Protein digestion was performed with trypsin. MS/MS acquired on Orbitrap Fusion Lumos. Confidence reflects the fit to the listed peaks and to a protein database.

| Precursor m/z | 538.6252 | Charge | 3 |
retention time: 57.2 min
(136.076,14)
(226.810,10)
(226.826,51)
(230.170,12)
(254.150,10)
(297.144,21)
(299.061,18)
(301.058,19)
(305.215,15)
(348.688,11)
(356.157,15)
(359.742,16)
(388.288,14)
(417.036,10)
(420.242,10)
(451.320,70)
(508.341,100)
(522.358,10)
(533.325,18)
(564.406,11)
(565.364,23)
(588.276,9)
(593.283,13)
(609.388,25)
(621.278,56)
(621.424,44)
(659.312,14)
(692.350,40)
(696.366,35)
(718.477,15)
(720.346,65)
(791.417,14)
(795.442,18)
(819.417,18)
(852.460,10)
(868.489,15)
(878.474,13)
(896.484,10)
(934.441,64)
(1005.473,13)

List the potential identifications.
* RDWYVVDATGK(+304.21)	0.99

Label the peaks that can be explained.
immonium Y = 136.076; cleaved tag = 305.215; y1 = 451.320; y2 = 508.341; a4 = 593.283; y3 = 609.388; b4 = 621.278; a5 = 692.350; b5 = 720.346; a6 = 791.417; b6 = 819.417; b7 = 934.441; b8 = 1005.473

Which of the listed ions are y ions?
y1, y2 and y3.

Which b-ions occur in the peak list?
b4, b5, b6, b7 and b8.

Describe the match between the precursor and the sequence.
The mass error is +0.2 ppm, as the calculated m/z is 538.6251.

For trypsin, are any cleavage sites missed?
Cleavage was missed after R1, for a total of 1.